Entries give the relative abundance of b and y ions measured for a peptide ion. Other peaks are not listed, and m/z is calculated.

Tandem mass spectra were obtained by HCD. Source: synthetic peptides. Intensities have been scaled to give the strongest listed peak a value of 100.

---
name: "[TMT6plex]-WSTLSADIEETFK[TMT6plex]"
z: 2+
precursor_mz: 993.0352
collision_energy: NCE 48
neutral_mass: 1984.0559
m_z: [376.276, 416.250, 503.282, 523.344, 604.329, 624.392, 717.413, 753.434, 804.445, 875.482, 882.477, 990.509]
i: [74, 100, 79, 34, 77, 15, 37, 10, 27, 11, 11, 60]
annotation: ["y1", "b1", "b2", "y2", "b3", "y3", "b4", "y4", "b5", "b6", "y5", "b7"]

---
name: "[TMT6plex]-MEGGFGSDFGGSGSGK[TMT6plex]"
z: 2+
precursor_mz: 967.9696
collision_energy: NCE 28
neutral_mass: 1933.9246
m_z: [361.211, 376.276, 433.297, 490.253, 520.329, 547.275, 577.351, 604.296, 664.383, 721.404, 751.365, 778.426, 808.386, 895.418, 925.494, 1010.445, 1040.521, 1127.553, 1157.513, 1184.574, 1214.535, 1271.556, 1331.643, 1358.588, 1445.686, 1502.642, 1574.728]
i: [26, 14, 9, 46, 9, 11, 16, 14, 7, 12, 17, 19, 8, 9, 100, 93, 8, 5, 11, 19, 9, 7, 8, 4, 20, 5, 8]
annotation: ["b1", "y1", "y2", "b2", "y3", "b3", "y4", "b4", "y5", "y6", "b5", "y7", "b6", "b7", "y8", "b8", "y9", "y10", "b9", "y11", "b10", "b11", "y12", "b12", "y14", "b14", "y15"]

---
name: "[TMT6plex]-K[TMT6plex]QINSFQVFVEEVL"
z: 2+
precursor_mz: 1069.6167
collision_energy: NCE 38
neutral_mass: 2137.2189
m_z: [132.102, 231.170, 587.428, 652.890, 702.424, 715.487, 775.958, 828.571, 890.014, 942.614, 954.535, 1029.646, 1176.714, 1304.773, 1403.841, 1550.910]
i: [1, 4, 5, 100, 62, 5, 22, 3, 4, 3, 1, 3, 5, 6, 2, 1]
annotation: ["y1", "y2", "b1", "b7++", "b8++", "b2", "b9++", "b3", "b11++", "b4", "b12++", "b5", "b6", "b7", "b8", "b9"]